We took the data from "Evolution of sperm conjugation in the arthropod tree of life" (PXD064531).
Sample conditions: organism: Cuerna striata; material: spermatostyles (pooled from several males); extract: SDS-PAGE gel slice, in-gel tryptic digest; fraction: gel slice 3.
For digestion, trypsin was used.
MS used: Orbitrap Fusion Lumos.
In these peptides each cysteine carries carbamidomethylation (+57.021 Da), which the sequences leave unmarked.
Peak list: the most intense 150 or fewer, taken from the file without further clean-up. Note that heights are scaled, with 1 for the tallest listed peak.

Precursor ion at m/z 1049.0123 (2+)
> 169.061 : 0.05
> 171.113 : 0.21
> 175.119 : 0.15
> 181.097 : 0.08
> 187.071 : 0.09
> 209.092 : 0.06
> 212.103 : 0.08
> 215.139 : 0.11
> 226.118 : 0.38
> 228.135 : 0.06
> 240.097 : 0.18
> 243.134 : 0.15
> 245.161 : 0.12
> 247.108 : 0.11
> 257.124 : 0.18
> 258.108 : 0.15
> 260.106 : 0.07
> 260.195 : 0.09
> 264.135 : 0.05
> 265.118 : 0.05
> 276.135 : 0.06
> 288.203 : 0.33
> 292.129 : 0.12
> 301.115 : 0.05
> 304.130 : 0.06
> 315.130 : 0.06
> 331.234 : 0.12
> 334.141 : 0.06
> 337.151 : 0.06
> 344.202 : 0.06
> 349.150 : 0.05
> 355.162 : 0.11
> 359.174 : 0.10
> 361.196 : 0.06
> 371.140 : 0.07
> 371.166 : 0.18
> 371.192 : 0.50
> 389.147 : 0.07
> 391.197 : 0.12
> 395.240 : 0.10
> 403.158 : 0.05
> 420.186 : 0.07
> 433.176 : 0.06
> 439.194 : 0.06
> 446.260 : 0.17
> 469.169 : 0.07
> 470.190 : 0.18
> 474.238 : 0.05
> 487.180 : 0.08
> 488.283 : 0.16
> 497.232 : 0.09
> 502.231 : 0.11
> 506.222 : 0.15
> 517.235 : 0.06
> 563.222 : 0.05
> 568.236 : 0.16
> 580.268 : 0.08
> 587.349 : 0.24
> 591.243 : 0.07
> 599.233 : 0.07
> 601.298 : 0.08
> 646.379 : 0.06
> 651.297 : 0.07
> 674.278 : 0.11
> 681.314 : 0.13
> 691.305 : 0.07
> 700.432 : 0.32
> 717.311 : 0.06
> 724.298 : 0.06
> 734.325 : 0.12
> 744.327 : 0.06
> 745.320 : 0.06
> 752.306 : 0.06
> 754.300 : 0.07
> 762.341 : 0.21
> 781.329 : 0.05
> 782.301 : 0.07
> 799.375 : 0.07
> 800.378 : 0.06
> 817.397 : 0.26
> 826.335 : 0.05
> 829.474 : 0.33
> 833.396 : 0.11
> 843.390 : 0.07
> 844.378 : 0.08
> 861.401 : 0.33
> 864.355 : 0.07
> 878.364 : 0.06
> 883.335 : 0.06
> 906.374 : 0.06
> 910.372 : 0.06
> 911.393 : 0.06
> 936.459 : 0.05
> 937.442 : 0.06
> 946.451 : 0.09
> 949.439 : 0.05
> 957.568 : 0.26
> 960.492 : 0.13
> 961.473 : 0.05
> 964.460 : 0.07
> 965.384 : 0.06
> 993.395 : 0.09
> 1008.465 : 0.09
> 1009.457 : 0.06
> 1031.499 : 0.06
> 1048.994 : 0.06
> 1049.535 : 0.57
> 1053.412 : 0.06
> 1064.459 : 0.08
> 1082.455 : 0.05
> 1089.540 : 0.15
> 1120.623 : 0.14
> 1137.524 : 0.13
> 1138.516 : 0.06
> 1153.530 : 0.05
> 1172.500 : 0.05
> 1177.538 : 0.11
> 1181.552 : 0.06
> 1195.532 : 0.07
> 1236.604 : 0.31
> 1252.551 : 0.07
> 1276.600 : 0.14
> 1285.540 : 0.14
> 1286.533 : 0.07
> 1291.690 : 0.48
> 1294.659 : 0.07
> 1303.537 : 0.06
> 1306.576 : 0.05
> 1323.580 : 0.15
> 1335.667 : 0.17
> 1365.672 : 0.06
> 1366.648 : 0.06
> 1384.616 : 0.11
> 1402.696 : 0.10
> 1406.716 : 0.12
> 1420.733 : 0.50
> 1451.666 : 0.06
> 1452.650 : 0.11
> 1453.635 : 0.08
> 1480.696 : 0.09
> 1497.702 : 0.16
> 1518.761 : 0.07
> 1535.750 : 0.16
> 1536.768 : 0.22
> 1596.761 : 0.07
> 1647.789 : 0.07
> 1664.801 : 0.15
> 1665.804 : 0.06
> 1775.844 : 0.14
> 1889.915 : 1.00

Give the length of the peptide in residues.
The peptide has 19 residues.

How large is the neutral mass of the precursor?
By the relation M = (m/z − 1.00728) × 2, M is 2096.010 Da.

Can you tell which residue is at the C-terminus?
K, that is, lysine.

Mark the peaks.
b8: 861.401
y11: 1236.604
b7: 762.341
y12: 1335.667
y4: 446.260
b12: 1323.580
y10: 1089.540
b4: 506.222
b10: 1137.524
y9: 960.492
y13: 1406.716
b3: 391.197
y3: 331.234
b6-17: 674.278
b9: 1008.465
y2: 260.195
b8-17: 844.378
b6: 691.305
b8-18: 843.390
b13-18^2+: 717.311
b7-18: 744.327
b7-17: 745.320
y6: 646.379
b13: 1451.666
b12-17: 1306.576

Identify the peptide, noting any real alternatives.
KFDDGQAVFEGEQTVDALK [very high, 99%]

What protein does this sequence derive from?
protein disulfide-isomerase (g.27572, A0A1B6FNJ8, Cuerna arida), residues 205 to 223.

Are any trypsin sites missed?
The sequence shows 1: after K1.

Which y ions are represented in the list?
y2, y3, y4, y6, y9, y10, y11, y12 and y13.